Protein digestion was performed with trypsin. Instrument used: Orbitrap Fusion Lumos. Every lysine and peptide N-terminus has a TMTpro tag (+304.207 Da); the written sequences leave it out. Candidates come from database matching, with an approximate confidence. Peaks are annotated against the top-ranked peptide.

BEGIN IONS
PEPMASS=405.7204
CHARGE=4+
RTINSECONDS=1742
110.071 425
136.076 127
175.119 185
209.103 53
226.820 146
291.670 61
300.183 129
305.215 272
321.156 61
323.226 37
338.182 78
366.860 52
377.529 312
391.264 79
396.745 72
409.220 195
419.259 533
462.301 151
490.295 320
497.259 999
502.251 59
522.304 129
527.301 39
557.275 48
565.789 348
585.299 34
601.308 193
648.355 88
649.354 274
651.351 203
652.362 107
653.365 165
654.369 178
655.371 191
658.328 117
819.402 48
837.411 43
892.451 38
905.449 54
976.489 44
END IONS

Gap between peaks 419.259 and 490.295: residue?
The match is alanine (A): gap 71.036, residue mass 71.037.

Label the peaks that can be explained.
110.071 [immonium H], 136.076 [immonium Y], 175.119 [y1], 209.103 [int AH], 305.215 [intact tag], 321.156 [y2-NH3], 338.182 [y2], 366.860 [b7^3], 377.529 [y9^3], 391.264 [a1], 409.220 [y3], 419.259 [b1], 462.301 [a2], 490.295 [b2], 497.259 [y8^2], 522.304 [y4], 557.275 [y9-NH3^2], 565.789 [y9^2], 601.308 [y10^2], 651.351 [y5], 905.449 [y7-NH3], 976.489 [y8-NH3]

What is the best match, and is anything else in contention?
NAHADREIAYR
Confidence in the match: near certain

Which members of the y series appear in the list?
y1, y2, y3, y4, y5, y8, y9 and y10.